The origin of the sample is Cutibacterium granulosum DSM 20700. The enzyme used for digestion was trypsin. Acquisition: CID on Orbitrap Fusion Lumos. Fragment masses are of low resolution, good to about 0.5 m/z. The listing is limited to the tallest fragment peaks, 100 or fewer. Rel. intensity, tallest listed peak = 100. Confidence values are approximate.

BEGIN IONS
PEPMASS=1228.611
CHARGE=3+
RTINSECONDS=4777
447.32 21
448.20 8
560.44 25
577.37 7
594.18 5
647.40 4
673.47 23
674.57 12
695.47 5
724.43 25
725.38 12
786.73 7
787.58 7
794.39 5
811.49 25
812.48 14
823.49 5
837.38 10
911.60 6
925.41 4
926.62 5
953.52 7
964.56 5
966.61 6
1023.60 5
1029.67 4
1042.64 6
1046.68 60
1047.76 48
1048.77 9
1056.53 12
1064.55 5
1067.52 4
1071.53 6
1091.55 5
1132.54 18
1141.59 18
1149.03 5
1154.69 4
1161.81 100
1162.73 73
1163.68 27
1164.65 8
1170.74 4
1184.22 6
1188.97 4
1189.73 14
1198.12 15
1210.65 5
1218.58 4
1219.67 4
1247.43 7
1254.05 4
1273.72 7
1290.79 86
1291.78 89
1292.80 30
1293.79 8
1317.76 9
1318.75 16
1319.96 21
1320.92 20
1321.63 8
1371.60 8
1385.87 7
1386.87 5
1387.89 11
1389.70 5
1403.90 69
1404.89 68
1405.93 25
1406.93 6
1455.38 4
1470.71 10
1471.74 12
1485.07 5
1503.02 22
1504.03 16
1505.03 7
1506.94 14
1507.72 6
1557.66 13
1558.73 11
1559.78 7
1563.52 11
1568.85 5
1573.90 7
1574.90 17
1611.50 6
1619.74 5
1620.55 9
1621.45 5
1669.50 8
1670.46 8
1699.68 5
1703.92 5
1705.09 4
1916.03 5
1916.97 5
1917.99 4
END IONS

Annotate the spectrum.
mz,ion
447.32,y4
448.20,y4+i
560.44,y5
673.47,y6
674.57,y6+i
724.43,b6
725.38,b6+i
786.73,y7
811.49,b7
812.48,b7+i
1029.67,y9-NH3
1046.68,y9
1047.76,y9+i
1071.53,b9
1091.55,b19²⁺
1161.81,y10
1162.73,y10+i
1184.22,y21²⁺
1218.58,b10
1273.72,y11-NH3
1290.79,y11
1317.76,b11
1319.96,b23²⁺
1385.87,y12-H2O
1403.90,y12
1404.89,y12+i
1503.02,y13
1504.03,y13+i
1573.90,y14

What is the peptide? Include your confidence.
#1 FDKGYISPYFVTDTESMEAVLEDPYILIVNSK	99%

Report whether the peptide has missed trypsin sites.
1 in total, after K3.

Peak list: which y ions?
y4, y5, y6, y7, y9, y10, y11, y12, y13, y14 and y21.

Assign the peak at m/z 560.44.
The m/z 560.44 peak is y5, meaning the last 5 residues (IVNSK), charge 1+.

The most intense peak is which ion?
mz=1161.81; ion=y10; description=the last 10 residues (DPYILIVNSK), charge 1+